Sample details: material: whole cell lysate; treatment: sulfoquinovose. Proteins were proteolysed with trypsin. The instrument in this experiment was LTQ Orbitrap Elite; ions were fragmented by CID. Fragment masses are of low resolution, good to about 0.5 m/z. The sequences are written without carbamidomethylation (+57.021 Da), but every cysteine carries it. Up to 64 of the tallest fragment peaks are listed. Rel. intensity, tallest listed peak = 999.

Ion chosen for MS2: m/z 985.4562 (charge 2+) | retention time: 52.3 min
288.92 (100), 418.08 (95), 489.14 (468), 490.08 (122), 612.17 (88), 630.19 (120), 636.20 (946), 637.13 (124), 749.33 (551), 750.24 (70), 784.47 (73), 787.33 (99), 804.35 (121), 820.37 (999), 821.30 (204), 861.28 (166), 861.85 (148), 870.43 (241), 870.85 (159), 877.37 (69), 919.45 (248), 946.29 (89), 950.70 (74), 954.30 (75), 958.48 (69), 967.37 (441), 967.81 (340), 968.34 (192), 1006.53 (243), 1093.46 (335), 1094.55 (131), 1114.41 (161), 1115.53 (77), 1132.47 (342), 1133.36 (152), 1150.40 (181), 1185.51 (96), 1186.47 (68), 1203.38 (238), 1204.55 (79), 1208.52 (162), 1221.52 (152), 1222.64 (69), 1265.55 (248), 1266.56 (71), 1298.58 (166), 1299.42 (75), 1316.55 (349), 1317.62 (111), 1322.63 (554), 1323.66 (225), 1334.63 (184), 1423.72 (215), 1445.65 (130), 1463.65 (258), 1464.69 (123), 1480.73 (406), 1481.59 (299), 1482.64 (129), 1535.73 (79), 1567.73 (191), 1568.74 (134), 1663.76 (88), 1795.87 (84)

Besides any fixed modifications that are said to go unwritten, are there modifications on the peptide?
None.

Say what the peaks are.
418.08 (y3 +ENR), 489.14 (y4 +A), 636.20 (y5 +F), 749.33 (y6 +L), 820.37 (y7 +A), 919.45 (y8 +V), 1006.53 (y9 +S), 1093.46 (y10 +S), 1208.52 (y11 +D), 1265.55 (y12 +G), 1322.63 (y13 +G), 1423.72 (y14 +T), 1480.73 (y15 +G), 1567.73 (y16 +S), 784.47 (y16 2+), 870.43 (y18 2+ +TA), 877.37 (b10), 1150.40 (b13 +SSV), 1221.52 (b14 +A), 1334.63 (b15 +L), 1795.87 (b19), 630.19 (b7-H2O), 946.29 (b11-H2O), 1132.47 (b13-H2O), 1203.38 (b14-H2O), 1316.55 (b15-H2O), 1663.76 (b18-H2O), 1463.65 (b16-H2O or y15-NH3), 637.13 (y5 isotope), 750.24 (y6 isotope), 821.30 (y7 isotope), 1094.55 (y10 isotope), 1133.36 (b13-H2O isotope), 1204.55 (b14-H2O isotope), 1222.64 (b14 isotope), 1266.56 (y12 isotope), 1317.62 (b15-H2O isotope), 1323.66 (y13 isotope), 1568.74 (y16 isotope)

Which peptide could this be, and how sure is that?
TETASGTGGDSSVALFAENR (confidence 99%)

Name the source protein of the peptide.
BON domain-containing protein (GR257_07345, A0A7K3VBX8, Rhizobium leguminosarum), residues 187 to 206; it is shared, with other genes numbering 2.

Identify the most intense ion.
m/z 820.37 = y7; the last 7 residues (ALFAENR), charge 1+.

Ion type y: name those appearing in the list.
y3, y4, y5, y6, y7, y8, y9, y10, y11, y12, y13, y14, y15, y16 and y18.